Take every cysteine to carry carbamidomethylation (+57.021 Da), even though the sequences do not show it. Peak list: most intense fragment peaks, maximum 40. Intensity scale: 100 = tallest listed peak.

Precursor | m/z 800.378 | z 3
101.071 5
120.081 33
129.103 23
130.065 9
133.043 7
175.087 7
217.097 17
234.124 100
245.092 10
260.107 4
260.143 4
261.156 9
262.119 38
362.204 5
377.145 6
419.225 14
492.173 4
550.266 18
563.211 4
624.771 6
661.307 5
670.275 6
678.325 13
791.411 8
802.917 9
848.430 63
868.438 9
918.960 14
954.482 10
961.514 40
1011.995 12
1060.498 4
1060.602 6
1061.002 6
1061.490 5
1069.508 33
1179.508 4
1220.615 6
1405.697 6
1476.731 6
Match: NFDDATMKAGQCVIGLQMGTNK
ID confidence: 0.99
Modified residues: only the fixed ones; Elemental formula: C99H163N29O34S3; Monoisotopic mass: 2398.1079 Da; Bonds covered: 18 of 21; Protein: Calponin-2 (CNN2, Q99439); Location: 153-174; Organism: Homo sapiens; Residues the ladder does not order: N1-F2, G10-Q11, N21-K22
What each peak is:
234.124 a2
848.430 y8
961.514 y9
262.119 b2
1069.508 y20^2+
120.081 F immonium
129.103 y1-18
550.266 y5
419.225 y4
918.960 y17^2+
678.325 y6
1011.995 y19^2+
245.092 b2-17
954.482 y18^2+
802.917 y15^2+
868.438 y16^2+
261.156 y2
791.411 y7
133.043 C(cam) immonium
377.145 b3
1405.697 y13
1061.002 y20-18^2+ isotope
1476.731 y14
670.275 b12^2+
1220.615 y11
101.071 Q immonium
362.204 y3
260.143 MK internal
563.211 b5
492.173 b4
260.107 CV internal
1060.498 y20-18^2+
1179.508 b11

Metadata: In terms of species, the sample is from Homo sapiens. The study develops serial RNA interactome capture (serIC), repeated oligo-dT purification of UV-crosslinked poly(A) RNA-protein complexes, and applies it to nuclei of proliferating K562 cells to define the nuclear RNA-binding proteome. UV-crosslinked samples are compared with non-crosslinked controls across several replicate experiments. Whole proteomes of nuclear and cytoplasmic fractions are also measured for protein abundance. Experimental condition: strain: K562; material: cytoplasmic fraction; extract: total protein; method: nanoLC-MS/MS Q Exactive Plus, data-dependent. Proteins were subjected to digestion with trypsin. Fragmentation technique: HCD.